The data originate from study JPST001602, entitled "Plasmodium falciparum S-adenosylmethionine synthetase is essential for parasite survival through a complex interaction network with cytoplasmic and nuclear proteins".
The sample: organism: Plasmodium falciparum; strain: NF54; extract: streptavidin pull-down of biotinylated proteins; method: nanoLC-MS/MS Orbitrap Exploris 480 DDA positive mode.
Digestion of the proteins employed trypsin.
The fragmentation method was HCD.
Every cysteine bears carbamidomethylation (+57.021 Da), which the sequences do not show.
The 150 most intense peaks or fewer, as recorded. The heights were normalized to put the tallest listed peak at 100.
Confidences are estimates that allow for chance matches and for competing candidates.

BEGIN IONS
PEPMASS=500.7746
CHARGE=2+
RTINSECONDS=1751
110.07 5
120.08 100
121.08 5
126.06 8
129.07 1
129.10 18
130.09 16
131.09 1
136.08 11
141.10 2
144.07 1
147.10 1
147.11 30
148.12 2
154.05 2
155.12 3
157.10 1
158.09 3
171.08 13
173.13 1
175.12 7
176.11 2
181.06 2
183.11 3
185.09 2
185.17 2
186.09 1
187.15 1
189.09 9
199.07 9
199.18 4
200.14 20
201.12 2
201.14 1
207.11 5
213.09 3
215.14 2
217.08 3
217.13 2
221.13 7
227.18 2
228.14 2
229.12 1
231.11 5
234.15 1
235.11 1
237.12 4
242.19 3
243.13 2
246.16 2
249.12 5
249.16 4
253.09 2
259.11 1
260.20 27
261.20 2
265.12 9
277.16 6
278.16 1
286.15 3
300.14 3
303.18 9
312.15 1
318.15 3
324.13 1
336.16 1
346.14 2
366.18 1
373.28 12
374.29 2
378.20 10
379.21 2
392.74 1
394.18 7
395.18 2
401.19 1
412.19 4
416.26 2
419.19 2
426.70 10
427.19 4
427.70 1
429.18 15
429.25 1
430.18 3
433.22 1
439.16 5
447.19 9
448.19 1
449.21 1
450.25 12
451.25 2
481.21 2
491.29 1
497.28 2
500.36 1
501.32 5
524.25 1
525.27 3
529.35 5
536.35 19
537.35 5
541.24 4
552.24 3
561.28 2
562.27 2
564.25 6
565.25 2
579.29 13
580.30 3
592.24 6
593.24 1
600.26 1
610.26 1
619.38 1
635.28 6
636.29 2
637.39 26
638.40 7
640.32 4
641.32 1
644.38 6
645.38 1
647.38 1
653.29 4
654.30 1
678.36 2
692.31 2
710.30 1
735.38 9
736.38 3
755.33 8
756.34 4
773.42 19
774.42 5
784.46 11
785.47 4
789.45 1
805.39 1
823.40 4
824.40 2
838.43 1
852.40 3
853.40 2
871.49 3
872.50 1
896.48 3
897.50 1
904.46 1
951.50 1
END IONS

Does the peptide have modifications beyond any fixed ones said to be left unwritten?
No, none to report.

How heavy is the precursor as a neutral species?
999.535 Da, the result of (m/z minus 1.00728) times 2.

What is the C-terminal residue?
K (lysine).

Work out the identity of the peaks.
147.11 = y1, 260.20 = y2, 373.28 = y3, 536.35 = y4, 637.39 = y5, 784.46 = y6, 392.74 = y6++, 871.49 = y7, 217.08 = b2, 129.10 = y1-H2O, 130.09 = y1-NH3, 242.19 = y2-H2O, 619.38 = y5-H2O, 199.07 = b2-H2O, 346.14 = b3-H2O, 447.19 = b4-H2O, 610.26 = b5-H2O, 189.09 = a2, 336.16 = a3, 199.18 = internal-II-CO, 207.11 = internal-SF-CO, 221.13 = internal-FT-CO, 227.18 = internal-II, 231.11 = internal-FT-H2O, 235.11 = internal-SF, 237.12 = internal-TY-CO, 249.12 = internal-FT, 249.16 = internal-YI-CO, 265.12 = internal-TY, 277.16 = internal-YI, 378.20 = internal-TYI, 394.18 = internal-FTY-H2O, 412.19 = internal-FTY, 491.29 = internal-TYII, 525.27 = internal-FTYI, 120.08 = imm F, 136.08 = imm Y, 121.08 = imm F isotope, 131.09 = y1-NH3 isotope, 148.12 = y1 isotope, 261.20 = y2 isotope, 278.16 = internal-YI isotope, 374.29 = y3 isotope, 379.21 = internal-TYI isotope, 395.18 = internal-FTY-H2O isotope, 448.19 = b4-H2O isotope, 537.35 = y4 isotope, 638.40 = y5 isotope, 785.47 = y6 isotope, 872.50 = y7 isotope

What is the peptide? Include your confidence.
{"ESFTYIIK": "99%"}
Likely interfering peptide: ADHDLTIGVEFGAR (3+), giving 175.12 = y1, 246.16 = y2, 303.18 = y3, 324.13 = b3, 439.16 = b4, 450.25 = y4, 552.24 = b5, 579.29 = y5, 653.29 = b6, 678.36 = y6, 735.38 = y7, 823.40 = b8